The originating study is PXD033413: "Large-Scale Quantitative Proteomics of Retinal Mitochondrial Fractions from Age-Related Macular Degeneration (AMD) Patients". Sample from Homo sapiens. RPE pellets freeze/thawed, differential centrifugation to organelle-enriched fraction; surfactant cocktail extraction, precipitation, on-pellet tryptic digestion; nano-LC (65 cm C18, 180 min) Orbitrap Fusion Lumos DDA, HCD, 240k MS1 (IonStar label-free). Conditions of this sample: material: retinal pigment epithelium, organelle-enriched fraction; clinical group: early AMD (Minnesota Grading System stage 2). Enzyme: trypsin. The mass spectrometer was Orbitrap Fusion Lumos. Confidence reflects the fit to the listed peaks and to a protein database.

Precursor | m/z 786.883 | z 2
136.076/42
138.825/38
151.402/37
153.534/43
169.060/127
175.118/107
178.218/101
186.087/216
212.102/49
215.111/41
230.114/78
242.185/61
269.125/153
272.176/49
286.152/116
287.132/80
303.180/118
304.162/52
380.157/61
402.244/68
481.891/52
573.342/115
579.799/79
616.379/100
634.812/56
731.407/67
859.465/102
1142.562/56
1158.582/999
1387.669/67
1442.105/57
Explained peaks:
1158.582,y10
186.087,b2
269.125,b3-H2O
169.060,b2-NH3
303.180,y2
286.152,y2-NH3
175.118,y1
859.465,y7
616.379,y5
287.132,b3
579.799,y10++
230.114,int QT
402.244,y3
1387.669,y12
731.407,y6
634.812,y11-H2O++
212.102,int QT-H2O
First choice: GQTQPSDQDTLVQR (99%)
Modified residues: none; Chemical formula: C63H105N21O26; Calculated monoisotopic mass: 1571.7540 Da; Explained intensity: 76%; Cleavages seen: 9 of 13; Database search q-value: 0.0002; Protein match: PDZ and LIM domain protein 5 (PDLIM5, Q96HC4); Observed mass: 1571.751 Da; Specificity: one end was not made by the enzyme; Residues the ladder does not order: G1-Q2, P5-D7, T10-L11